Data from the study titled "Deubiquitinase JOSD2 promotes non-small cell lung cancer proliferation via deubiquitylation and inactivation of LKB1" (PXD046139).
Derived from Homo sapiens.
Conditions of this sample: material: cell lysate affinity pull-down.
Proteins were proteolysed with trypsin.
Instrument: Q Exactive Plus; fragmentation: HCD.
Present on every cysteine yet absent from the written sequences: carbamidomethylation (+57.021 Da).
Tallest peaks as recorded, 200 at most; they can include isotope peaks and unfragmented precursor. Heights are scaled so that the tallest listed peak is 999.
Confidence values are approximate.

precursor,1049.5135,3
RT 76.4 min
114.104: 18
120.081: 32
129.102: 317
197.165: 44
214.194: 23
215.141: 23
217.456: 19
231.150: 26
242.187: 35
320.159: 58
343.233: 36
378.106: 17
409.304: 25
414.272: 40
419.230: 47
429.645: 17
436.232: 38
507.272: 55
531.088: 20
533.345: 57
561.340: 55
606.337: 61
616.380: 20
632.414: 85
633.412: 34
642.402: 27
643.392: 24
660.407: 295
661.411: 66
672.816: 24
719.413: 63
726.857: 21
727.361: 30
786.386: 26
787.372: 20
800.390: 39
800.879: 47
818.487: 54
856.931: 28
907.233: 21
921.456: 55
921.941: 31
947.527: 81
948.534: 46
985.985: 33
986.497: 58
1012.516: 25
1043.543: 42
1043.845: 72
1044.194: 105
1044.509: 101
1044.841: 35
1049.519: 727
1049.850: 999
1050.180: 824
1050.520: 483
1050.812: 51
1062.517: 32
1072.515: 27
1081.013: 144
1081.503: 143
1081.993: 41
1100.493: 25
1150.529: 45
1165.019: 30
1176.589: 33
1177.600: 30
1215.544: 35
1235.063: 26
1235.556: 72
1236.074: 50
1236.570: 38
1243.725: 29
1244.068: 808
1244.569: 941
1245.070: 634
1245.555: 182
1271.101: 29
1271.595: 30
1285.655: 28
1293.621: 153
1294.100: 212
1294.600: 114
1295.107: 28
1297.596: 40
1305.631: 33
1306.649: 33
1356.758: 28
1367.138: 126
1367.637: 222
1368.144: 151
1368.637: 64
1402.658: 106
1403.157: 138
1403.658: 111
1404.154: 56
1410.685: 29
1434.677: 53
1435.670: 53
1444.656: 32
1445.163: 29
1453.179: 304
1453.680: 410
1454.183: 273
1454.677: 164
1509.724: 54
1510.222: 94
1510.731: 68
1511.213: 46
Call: unknown
Measured neutral mass: 3145.519 Da